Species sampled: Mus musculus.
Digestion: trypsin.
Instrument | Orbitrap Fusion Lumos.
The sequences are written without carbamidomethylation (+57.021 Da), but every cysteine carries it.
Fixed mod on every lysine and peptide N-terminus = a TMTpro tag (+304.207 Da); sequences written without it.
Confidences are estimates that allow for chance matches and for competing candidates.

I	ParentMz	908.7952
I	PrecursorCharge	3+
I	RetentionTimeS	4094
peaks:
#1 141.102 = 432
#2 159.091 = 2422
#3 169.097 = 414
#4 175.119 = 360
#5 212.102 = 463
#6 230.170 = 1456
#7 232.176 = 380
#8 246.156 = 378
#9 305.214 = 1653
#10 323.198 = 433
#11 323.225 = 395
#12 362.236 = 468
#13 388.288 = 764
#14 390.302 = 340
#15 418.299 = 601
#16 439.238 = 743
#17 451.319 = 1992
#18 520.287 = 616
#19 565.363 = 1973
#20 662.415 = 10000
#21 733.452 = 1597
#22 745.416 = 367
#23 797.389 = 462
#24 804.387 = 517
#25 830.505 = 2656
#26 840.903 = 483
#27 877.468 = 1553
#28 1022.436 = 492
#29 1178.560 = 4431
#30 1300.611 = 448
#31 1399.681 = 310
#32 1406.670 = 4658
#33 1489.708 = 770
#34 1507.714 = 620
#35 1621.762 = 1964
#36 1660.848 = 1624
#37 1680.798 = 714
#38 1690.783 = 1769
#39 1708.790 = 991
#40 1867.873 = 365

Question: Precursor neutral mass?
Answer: 2723.364 Da, from (m/z − 1.00728) × 3.

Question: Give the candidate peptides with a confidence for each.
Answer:
* TRAEDEGDLDTNSWPAPNK (high)

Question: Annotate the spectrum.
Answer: 141.102 (PA-CO internal), 159.091 (W immonium), 169.097 (PA internal), 212.102 (PN internal), 305.214 (cleaved tag), 323.198 (y3-NH3²⁺), 439.238 (b5²⁺), 451.319 (y1), 565.363 (y2), 662.415 (y3), 733.452 (y4), 745.416 (b4-NH3), 830.505 (y5), 877.468 (b5), 1178.560 (b8), 1406.670 (b10), 1489.708 (b11-H2O), 1507.714 (b11), 1621.762 (b12), 1680.798 (a13), 1690.783 (b13-H2O), 1708.790 (b13)

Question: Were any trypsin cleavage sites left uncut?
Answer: Missed cleavage count: 1; located after R2.

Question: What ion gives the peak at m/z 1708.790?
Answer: The peak at m/z 1708.790 belongs to b13, i.e. the first 13 residues (TRAEDEGDLDTNS), charge 1+.

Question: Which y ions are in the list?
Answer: y1, y2, y3, y4 and y5.

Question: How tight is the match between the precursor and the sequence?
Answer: Calc. m/z 908.7955, error -0.4 ppm.